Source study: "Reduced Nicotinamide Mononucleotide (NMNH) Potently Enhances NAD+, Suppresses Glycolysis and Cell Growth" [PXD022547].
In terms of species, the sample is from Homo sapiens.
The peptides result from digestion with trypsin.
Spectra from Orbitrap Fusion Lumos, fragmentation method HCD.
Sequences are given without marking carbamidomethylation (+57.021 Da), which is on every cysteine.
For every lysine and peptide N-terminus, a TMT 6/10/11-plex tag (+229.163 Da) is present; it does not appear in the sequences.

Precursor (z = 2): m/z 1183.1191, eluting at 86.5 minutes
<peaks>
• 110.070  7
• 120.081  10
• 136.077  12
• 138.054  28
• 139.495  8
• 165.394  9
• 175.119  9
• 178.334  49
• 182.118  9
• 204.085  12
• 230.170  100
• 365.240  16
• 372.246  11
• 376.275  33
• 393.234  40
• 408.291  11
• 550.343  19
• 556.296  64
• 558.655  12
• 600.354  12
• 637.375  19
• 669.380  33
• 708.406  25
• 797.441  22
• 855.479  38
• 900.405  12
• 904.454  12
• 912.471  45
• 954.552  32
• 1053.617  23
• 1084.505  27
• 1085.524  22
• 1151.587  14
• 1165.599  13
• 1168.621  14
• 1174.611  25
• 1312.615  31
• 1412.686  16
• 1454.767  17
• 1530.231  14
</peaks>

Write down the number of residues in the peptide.
17 amino acid residues.

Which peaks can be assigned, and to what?
ion	m/z
F immonium	120.081
Y immonium	136.077
intact tag	230.170
a1	365.240
y1	376.275
b1	393.234
y3	550.343
b2	556.296
y4	637.375
b3	669.380
y5	708.406
b4	797.441
y6	855.479
b5	912.471
y7	954.552
y8	1053.617
b7	1084.505
y9	1168.621
parent-NH3^2	1174.611
b9	1312.615

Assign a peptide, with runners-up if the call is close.
1. YYLQDGDLDVVFASSSK, near certain, 99%

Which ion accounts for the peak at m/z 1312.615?
That peak, m/z 1312.615, is b9: the first 9 residues (YYLQDGDLD), charge 1+.

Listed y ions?
y1, y3, y4, y5, y6, y7, y8 and y9.